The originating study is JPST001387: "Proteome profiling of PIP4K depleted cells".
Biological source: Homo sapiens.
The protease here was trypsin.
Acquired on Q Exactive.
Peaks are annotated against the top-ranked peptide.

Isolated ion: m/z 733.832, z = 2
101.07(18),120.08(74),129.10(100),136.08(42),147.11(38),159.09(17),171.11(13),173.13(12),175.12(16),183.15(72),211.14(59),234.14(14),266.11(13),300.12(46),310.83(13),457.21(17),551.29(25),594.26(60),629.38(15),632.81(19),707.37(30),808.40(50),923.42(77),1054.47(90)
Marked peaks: 1054.47 [y(9)] | 923.42 [y(8)] | 594.26 [y(5)] | 808.40 [y(7)] | 300.12 [b(3)] | 632.81 [y(11)^2] | 457.21 [int DPLM] | 175.12 [y(1)]
Peptide: SDPLMDTLSSMNR
Estimated confidence: 99%
Next best: n/a
Calculated monoisotopic mass: 1465.6541 Da
Matched intensity: 40%
Measured neutral mass: 1465.649 Da
Residues the ladder does not order: S1-D2, T7-L8, S9-N12